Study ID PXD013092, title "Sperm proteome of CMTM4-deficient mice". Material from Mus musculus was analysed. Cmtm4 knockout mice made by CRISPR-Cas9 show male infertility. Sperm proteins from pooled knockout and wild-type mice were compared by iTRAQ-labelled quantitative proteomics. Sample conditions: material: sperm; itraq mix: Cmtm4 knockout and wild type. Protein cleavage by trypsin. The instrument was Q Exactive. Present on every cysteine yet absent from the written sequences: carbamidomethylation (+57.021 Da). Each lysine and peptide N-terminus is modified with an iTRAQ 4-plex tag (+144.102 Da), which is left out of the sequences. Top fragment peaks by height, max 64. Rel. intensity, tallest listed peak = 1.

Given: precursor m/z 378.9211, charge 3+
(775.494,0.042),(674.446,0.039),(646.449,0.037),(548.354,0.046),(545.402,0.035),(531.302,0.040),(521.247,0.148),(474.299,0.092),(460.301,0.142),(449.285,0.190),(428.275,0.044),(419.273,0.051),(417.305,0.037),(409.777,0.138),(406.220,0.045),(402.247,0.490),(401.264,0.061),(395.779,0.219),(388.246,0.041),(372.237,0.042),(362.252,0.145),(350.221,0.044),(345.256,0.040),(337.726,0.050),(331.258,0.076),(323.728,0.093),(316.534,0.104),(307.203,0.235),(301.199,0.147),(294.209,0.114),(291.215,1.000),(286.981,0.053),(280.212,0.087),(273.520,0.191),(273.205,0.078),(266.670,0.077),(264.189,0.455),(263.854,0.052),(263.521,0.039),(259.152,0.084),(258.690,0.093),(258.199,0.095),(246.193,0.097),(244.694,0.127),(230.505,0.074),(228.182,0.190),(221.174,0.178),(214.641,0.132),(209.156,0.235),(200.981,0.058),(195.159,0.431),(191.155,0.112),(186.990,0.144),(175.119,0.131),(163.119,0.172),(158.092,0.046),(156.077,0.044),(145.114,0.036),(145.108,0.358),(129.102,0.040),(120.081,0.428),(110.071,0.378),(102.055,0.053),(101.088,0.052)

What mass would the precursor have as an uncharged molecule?
1133.741 Da, where the mass equals 3 times (m/z − 1.00728).

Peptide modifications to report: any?
No reportable modification.

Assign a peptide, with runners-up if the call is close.
1. KVAVSAK (90%)

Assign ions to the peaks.
y1 = 291.22 | y2 = 362.25 | y3 = 449.29 | y4 = 548.35 | b1 = 417.31 | b1++ = 209.16 | b2++ = 258.69 | b3++ = 294.21 | y1-H2O = 273.21 | y5-H2O++ = 301.20 | tag ion = 145.11

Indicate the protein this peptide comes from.
Cytosol aminopeptidase (Lap3, Q9CPY7), residues 170 to 176.

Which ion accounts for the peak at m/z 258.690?
For m/z 258.690, the assignment is b2++: the first 2 residues (KV), charge 2+.

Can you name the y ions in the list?
y1, y2, y3 and y4.

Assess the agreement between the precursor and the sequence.
Against the calculated m/z of 378.9239, the error is -7.3 ppm.